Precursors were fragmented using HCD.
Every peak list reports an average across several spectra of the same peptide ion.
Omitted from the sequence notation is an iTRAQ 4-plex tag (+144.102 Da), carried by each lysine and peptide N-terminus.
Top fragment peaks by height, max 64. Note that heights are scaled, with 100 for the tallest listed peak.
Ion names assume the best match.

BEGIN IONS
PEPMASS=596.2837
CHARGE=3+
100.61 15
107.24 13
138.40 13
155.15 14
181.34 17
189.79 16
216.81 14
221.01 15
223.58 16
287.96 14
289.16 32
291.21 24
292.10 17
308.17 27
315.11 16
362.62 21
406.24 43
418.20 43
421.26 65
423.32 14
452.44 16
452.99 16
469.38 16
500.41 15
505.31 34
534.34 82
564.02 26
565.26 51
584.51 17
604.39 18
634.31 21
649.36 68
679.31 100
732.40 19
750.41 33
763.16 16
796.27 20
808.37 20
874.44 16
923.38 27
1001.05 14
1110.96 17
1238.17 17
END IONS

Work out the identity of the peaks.
  289.16 y2 +NR
  418.20 y3 +E
  565.26 y4 +F
  679.31 y5 +N
  808.37 y6 +E
  923.38 y7 +D
  308.17 b1 +Y
  421.26 b2 +I
  534.34 b3 +I
  649.36 b4 +D
  750.41 b5 +T
  732.40 b5-H2O

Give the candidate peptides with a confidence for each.
  YIIDTNDENFENR, high, 99%

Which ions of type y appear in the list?
y2, y3, y4, y5, y6 and y7.

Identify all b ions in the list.
b1, b2, b3, b4 and b5.

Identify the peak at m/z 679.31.
The annotation at m/z 679.31 is y5, which stands for the last 5 residues (NFENR), charge 1+.